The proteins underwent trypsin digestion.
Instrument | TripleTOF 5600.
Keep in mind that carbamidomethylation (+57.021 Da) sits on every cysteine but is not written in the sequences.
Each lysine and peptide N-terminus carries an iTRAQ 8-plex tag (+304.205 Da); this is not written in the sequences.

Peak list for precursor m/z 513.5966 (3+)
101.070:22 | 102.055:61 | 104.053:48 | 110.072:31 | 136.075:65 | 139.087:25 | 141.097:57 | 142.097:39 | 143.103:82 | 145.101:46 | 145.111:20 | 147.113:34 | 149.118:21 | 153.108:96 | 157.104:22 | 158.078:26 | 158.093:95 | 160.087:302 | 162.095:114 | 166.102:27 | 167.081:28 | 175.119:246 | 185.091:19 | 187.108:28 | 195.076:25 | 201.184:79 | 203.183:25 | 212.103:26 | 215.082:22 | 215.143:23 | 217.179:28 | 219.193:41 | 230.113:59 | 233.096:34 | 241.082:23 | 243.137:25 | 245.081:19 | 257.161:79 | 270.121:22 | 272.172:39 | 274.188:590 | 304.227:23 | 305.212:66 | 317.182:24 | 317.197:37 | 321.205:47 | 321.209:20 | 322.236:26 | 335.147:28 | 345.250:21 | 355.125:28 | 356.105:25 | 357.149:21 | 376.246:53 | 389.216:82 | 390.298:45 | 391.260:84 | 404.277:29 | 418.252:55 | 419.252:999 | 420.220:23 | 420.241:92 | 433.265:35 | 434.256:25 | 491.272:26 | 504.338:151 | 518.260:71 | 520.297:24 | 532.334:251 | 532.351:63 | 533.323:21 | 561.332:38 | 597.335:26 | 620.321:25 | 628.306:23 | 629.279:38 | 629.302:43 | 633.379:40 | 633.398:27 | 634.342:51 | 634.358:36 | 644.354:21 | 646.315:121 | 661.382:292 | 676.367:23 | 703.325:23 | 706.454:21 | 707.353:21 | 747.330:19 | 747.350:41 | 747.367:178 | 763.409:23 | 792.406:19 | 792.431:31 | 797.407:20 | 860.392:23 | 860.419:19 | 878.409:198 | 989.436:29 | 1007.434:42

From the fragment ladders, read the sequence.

From precursor m/z 513.5966 and charge 3+, the neutral mass comes to 1537.768 Da.

Beginning at water plus a proton (19.018), read the y ions from the C-terminus:
y1 175.119: +156.101 = R
y2 274.188: +99.069 = V
y3 389.216: +115.028 = D
y4 518.260: +129.044 = E
y5 646.315: +128.055 = Q
y6 747.367: +101.052 = T
y7 878.409: +131.042 = M
y8 1007.434: +129.025 = E
MH+ minus the last y ion: 531.34 = tentatively A + R, or L/I + N, or Q + V, after taking off the terminal +304.21, order unknown

Take a proton (1.007) as the start and read the b series from the N-terminus:
b1 419.252: +418.245 = N with the terminal +304.21
b2 532.334: +113.082 = L/I
b3 661.382: +129.048 = E
b4 792.431: +131.049 = M

Answer: the peptide is NIEMTQEDVR, with calculated mass 1537.771 Da. Caveat: nothing in these steps tells L from I.

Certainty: 0.99
Fragment annotation:
101.070  immonium Q
102.055  immonium E
104.053  immonium M
158.093  y1-NH3
175.119  y1
212.103  TQ-H2O internal
230.113  TQ internal
233.096  MT internal
257.161  y2-NH3
274.188  y2
305.212  intact tag
389.216  y3
391.260  a1
419.252  b1
504.338  a2
518.260  y4
532.334  b2
628.306  y5-H2O
629.279  y5-NH3
633.379  a3
644.354  b3-NH3
646.315  y5
661.382  b3
747.367  y6
792.431  b4
860.392  y7-H2O
878.409  y7
989.436  y8-H2O
1007.434  y8